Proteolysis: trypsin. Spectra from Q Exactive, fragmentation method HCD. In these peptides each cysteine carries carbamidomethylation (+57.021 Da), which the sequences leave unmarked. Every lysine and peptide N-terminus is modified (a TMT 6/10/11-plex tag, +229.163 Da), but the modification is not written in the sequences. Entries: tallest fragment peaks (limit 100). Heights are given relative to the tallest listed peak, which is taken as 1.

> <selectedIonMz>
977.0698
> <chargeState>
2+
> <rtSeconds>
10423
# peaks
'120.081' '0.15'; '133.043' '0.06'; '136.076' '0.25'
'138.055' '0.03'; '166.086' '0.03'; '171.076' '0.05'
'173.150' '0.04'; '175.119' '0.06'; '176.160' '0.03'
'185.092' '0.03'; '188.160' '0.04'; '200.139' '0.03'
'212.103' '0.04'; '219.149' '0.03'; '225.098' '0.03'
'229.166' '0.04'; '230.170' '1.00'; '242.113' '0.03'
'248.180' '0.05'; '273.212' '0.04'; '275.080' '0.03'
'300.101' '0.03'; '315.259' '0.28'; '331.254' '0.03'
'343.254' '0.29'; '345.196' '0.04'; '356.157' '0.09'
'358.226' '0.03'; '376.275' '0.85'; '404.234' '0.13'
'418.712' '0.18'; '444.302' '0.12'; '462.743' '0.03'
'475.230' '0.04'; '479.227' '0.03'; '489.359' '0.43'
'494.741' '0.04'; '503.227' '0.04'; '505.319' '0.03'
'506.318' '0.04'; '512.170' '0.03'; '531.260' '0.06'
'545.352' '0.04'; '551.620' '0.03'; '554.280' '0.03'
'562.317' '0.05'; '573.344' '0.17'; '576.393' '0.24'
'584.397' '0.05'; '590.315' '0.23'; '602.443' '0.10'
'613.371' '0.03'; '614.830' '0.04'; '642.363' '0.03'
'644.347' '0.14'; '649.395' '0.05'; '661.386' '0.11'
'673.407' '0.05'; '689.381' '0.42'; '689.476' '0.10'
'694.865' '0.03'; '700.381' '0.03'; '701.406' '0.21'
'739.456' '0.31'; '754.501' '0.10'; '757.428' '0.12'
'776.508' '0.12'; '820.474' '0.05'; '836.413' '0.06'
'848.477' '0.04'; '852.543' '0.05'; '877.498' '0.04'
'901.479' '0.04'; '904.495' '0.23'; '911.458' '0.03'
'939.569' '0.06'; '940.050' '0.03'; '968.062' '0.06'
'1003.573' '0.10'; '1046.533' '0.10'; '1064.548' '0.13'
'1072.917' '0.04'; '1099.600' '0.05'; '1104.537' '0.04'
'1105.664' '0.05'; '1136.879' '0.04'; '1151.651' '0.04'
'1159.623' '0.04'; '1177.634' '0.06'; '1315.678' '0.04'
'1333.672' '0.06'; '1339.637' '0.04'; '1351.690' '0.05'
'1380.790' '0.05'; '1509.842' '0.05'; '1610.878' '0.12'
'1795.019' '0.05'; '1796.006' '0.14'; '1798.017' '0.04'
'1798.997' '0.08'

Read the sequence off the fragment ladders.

The precursor, m/z 977.0698 with charge state 2+, has neutral mass 1952.125 Da.

The y-ion series, read from the C-terminus, with a start of 19.018 (water plus a proton):
y1 376.275: +357.257 = K(+229.16)
y2 489.359: +113.084 = L/I
y3 602.443: +113.084 = L/I
y4 689.476: +87.033 = S
y5 776.508: +87.032 = S
y ion 1105.664: +329.156 = a gap, not read here
y ion 1380.790: +275.126 = a mass that would fit F + Q
y ion 1509.842: +129.052 = E
y ion 1610.878: +101.036 = T
The whole peptide (MH+) lies 342.25 above the last y ion, matching L/I with the terminal +229.16

b ladder, read from the N-terminal end, beginning with a proton (1.007):
b1 343.254: +342.247 = L/I with the terminal +229.16
b2 444.302: +101.048 = T
b3 573.344: +129.042 = E
b4 701.406: +128.062 = Q
b5 848.477: +147.071 = F
b7 1064.548: +216.071 = a mass that would fit D + T, or E + S
b8 1177.634: +113.086 = L/I
b10 1351.690: +174.056 = tentatively S + S
(MH+ - H2O) less the final b ion: 583.43 = a gap, not read here

The steps fix LTEQF[216.071]LSSLLK, where a mass stands for residues that they leave open. Any L could be I.

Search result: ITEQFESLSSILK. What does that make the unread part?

216.071 = ES (calculated 216.075)
Its calculated mass is 1952.124 Da, and the precursor gives 1952.125.

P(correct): 0.99
Peak assignments: 376.275 is y1 | 489.359 is y2 | 602.443 is y3 | 689.476 is y4 | 776.508 is y5 | 1105.664 is y8 | 1380.790 is y10 | 1509.842 is y11 | 1610.878 is y12 | 343.254 is b1 | 444.302 is b2 | 573.344 is b3 | 701.406 is b4 | 848.477 is b5 | 1064.548 is b7 | 1177.634 is b8 | 1351.690 is b10 | 1046.533 is b7-H2O | 1159.623 is b8-H2O | 1333.672 is b10-H2O | 315.259 is a1 | 545.352 is a3 | 673.407 is a4 | 820.474 is a5 | 968.062 is prec-H2O++ | 120.081 is F immonium | 230.170 is cleaved tag